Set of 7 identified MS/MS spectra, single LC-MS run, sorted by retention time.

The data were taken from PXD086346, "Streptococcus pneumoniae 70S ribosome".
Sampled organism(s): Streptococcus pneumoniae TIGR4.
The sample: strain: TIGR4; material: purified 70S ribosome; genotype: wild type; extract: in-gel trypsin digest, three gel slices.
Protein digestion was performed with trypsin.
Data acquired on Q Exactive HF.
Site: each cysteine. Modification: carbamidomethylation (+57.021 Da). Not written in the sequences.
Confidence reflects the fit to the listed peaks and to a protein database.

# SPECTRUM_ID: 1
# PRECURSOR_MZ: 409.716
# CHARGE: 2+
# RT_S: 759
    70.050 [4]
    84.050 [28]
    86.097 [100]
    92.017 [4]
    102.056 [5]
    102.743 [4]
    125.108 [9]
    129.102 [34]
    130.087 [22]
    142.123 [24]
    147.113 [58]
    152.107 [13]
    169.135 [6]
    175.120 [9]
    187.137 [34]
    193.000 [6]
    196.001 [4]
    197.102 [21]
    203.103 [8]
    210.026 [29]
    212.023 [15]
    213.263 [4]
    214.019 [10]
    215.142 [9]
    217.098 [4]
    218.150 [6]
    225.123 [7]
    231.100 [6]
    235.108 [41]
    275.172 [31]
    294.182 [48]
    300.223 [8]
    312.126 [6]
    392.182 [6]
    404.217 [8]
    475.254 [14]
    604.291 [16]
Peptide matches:
1. LTEAEGAK: secure
Modified residues: none | Explained intensity: 48% | Order taken from the database: L1-T2
Assignments:
  86.097 L/I immonium
  102.056 E immonium
  129.102 y1-18
  130.087 y1-17
  147.113 y1
  203.103 internal TE-28
  215.142 b2
  218.150 y2
  231.100 internal TE
  275.172 y3
  404.217 y4
  475.254 y5
  604.291 y6

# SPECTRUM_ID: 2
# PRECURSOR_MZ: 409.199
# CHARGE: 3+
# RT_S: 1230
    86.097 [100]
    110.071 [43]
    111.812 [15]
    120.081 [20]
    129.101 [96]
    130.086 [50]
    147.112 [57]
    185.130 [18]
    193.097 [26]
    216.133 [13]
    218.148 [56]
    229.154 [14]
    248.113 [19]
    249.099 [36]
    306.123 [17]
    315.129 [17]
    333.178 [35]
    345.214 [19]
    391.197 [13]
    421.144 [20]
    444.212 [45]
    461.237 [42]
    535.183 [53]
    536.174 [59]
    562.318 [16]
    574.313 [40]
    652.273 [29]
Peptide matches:
1. QHGDDVLQDAK: secure
Modified residues: none | Explained intensity: 84% | Order taken from the database: Q1-V6
Assignments:
  86.097 L/I immonium
  110.071 H immonium
  129.101 y1-18
  130.086 y1-17
  147.112 y1
  218.148 y2
  248.113 b2-18
  249.099 b2-17
  306.123 b3-17
  315.129 internal QDA
  333.178 y3
  421.144 b4-17
  444.212 y4-17
  461.237 y4
  535.183 b5-18
  536.174 b5-17
  574.313 y5
  652.273 b6

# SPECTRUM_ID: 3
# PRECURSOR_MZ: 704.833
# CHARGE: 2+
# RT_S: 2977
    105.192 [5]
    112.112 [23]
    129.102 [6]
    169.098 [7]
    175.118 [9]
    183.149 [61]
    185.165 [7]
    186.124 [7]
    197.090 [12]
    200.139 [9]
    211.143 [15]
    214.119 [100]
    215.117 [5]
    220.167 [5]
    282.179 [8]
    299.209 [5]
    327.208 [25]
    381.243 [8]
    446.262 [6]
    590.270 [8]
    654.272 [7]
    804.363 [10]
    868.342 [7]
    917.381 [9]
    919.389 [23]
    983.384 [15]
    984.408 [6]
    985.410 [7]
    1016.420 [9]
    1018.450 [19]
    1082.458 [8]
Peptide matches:
1. VNIVDVDACM[Oxidation]TR: probable
Modified residues: oxidation on M10 | Explained intensity: 51% | Order taken from the database: V1-N2, D5-D7, A8-T11
Assignments:
  175.118 y1
  186.124 a2
  197.090 b2-17
  214.119 b2
  299.209 a3
  327.208 b3
  590.270 y5-64
  654.272 y5
  804.363 y7-64
  919.389 y8-64
  983.384 y8
  1082.458 y9

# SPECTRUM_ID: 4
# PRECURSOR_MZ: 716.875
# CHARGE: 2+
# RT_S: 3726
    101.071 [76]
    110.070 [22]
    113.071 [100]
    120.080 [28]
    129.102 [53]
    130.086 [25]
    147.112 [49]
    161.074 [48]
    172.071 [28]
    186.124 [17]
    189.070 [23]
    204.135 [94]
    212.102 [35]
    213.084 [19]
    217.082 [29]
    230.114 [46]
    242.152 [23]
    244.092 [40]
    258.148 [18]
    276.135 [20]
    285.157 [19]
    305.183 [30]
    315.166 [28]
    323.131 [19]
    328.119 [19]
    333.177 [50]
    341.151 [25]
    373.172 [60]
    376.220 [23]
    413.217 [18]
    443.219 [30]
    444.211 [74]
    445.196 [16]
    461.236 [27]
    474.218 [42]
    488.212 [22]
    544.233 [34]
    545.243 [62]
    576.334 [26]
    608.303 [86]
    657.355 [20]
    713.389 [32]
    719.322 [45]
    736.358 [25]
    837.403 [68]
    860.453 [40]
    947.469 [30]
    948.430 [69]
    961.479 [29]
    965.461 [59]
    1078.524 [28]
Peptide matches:
1. SGLDVTFHSIATGK: secure
Modified residues: none | Explained intensity: 31% | Order taken from the database: S1-L3, V5-T6, S9-I10
Assignments:
  110.070 H immonium
  120.080 F immonium
  129.102 y1-18
  130.086 y1-17
  147.112 y1
  186.124 y2-18
  204.135 y2
  212.102 internal ATG-18
  230.114 internal ATG
  258.148 b3
  305.183 y3
  373.172 b4
  376.220 y4
  576.334 y6
  713.389 y7
  860.453 y8

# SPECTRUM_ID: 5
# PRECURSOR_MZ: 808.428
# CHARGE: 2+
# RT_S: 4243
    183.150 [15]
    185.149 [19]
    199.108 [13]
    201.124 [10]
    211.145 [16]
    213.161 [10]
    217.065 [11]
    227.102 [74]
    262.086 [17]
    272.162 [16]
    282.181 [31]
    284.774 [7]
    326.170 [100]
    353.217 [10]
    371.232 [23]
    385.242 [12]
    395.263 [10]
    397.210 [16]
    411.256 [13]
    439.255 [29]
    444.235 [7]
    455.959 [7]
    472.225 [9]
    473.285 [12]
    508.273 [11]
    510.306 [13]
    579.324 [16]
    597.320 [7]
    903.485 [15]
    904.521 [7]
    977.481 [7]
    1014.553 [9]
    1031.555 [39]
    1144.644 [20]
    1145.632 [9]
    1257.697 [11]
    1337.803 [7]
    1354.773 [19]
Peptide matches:
1. M[Oxidation]NPLIQSLTEGQLR: probable
Modified residues: oxidation on M1 | Explained intensity: 21% | Order taken from the database: M1-N2, S7-E10, G11-R14
Assignments:
  262.086 b2
  472.225 b4
  473.285 y4
  903.485 y8
  1031.555 y9
  1144.644 y10
  1257.697 y11
  1354.773 y12

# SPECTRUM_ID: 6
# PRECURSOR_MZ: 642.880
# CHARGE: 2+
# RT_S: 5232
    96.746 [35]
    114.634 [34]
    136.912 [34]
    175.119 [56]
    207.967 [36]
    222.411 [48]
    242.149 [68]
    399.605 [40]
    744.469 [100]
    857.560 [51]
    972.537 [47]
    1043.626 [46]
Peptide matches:
1. GALADLTIILER: probable
Modified residues: none | Explained intensity: 54% | Order taken from the database: G1-L3, A4-D5, T7-E11
Assignments:
  175.119 y1
  242.149 b3
  744.469 y6
  857.560 y7
  1043.626 y9

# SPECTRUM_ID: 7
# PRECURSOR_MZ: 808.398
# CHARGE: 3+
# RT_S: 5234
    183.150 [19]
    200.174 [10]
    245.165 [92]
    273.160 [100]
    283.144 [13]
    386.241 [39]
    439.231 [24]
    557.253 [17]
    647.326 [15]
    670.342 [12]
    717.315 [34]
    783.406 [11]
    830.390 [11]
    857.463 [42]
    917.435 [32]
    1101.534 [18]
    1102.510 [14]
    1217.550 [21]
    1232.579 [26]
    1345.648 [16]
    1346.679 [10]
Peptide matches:
1. FYPISSGDILLDGQSIYDYTR: probable
Modified residues: none | Explained intensity: 29% | Order taken from the database: F1-L11, G13-Q14, Y17-D18, Y19-R21
Assignments:
  283.144 a2
  439.231 y3
  557.253 internal PISSGD
  717.315 y5
  830.390 y6
  917.435 y7
  1102.510 y9
  1217.550 y10